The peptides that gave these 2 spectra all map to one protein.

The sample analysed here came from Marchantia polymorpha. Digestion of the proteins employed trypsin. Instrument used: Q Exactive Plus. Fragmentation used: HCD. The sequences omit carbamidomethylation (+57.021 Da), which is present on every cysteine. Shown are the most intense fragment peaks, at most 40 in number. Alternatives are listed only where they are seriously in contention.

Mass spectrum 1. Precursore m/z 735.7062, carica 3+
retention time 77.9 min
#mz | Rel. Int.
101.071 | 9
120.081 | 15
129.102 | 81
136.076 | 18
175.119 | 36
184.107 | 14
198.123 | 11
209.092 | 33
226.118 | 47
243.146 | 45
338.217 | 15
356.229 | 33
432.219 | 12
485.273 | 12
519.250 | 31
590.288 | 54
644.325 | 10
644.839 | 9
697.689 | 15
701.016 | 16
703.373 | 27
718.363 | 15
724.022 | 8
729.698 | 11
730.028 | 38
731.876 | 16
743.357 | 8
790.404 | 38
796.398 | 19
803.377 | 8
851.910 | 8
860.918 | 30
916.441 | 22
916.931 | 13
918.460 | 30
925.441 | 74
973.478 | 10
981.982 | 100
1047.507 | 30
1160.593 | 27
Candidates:
- NKLEEESSKLEQSLASAADR, probability 0.99
Peak labels: 175.119: y1, 432.219: y4, 519.250: y5, 590.288: y6, 703.373: y7, 790.404: y8, 918.460: y9, 1047.507: y10, 1160.593: y11, 644.839: y12(2+), 731.876: y14(2+), 796.398: y15(2+), 860.918: y16(2+), 925.441: y17(2+), 981.982: y18(2+), 697.689: y19(3+), 243.146: b2, 356.229: b3, 485.273: b4, 743.357: b6, 644.325: b11(2+), 851.910: y16-18(2+), 916.441: y17-18(2+), 916.931: y17-17(2+), 973.478: y18-17(2+), 226.118: b2-17, 338.217: b3-18, 729.698: precursor-18(3+), 730.028: precursor-17(3+), 101.071: immonium Q

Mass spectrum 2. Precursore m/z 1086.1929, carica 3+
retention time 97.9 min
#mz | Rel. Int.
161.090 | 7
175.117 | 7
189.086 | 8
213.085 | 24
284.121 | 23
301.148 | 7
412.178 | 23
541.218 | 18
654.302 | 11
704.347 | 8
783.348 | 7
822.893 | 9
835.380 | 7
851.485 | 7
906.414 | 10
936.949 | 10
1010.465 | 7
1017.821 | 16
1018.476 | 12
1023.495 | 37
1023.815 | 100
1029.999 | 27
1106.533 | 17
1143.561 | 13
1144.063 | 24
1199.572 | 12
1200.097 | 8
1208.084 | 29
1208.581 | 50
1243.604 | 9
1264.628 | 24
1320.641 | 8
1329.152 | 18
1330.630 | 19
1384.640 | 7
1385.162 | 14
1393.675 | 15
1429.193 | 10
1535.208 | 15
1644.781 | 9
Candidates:
- STPDAQEIENLSVEVSNLSHSLAMAQQMAR, probability 0.99
Peak labels: 175.117: y1, 704.347: y6, 835.380: y7, 906.414: y8, 1106.533: y10, 1243.604: y11, 1330.630: y12, 1644.781: y15, 822.893: y15(2+), 936.949: y17(2+), 1029.999: y19(2+), 1143.561: y21(2+), 1208.084: y22(2+), 1264.628: y23(2+), 1329.152: y24(2+), 1023.495: y28(3+), 189.086: b2, 1384.640: b13, 1199.572: y22-17(2+), 1320.641: y24-17(2+), 161.090: a2, 284.121: int(PDA), 301.148: int(VSN), 412.178: int(PDAQ), 541.218: int(PDAQE), 654.302: int(PDAQEI), 1144.063: y21(2+) 13C, 1208.581: y22(2+) 13C

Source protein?
C2 domain-containing protein (AXG93_879s1070, A0A176WS12).